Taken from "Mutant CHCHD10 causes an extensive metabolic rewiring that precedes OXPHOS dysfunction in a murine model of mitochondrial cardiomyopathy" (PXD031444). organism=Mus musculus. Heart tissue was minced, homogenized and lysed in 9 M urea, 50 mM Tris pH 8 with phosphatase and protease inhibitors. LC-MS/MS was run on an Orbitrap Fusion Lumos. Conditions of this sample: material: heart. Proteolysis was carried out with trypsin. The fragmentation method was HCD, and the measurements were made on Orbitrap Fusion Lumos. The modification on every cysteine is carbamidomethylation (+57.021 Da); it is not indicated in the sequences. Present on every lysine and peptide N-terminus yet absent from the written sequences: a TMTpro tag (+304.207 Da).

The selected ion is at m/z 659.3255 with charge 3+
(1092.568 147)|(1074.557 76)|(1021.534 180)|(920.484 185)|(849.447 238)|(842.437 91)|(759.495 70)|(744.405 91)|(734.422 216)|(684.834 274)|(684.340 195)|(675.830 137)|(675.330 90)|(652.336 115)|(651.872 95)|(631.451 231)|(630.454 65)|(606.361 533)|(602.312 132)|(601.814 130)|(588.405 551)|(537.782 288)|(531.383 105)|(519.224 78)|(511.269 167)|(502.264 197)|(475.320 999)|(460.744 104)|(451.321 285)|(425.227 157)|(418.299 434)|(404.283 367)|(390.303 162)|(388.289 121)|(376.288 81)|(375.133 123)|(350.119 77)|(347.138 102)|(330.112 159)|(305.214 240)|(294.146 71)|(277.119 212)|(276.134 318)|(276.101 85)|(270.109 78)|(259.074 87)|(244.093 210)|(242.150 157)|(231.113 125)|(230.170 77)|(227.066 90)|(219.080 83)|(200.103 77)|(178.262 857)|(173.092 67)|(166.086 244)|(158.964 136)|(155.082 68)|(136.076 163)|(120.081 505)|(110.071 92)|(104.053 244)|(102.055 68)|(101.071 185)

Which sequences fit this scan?
VAMQDATAQM(+15.99)AMLQF
Chance of being right: 0.90
Alternatives: VAMQDATAQMAM(+15.99)LQF - 0.10

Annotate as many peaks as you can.
- 166.086: y1+
- 294.146: y2+
- 404.283: b1+
- 475.320: b2+
- 606.361: b3+
- 734.422: b4+
- 849.447: b5+
- 920.484: b6+
- 1021.534: b7+
- 1092.568: b8+
- 276.134: y2-H2O+
- 277.119: y2-NH3+
- 1074.557: b8-H2O+
- 376.288: a1+
- 347.138: internal-AQM(+15.99)
- 350.119: internal-M(+15.99)AM
- 375.133: internal-MQD
- 101.071: imm(Q)
- 104.053: imm(M)
- 120.081: imm(F)
- 305.214: whole tag

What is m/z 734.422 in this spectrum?
The annotation at m/z 734.422 is b4+, which stands for the first 4 residues (VAMQ), charge 1+.

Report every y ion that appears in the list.
y1 and y2.

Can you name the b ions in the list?
b1, b2, b3, b4, b5, b6, b7 and b8.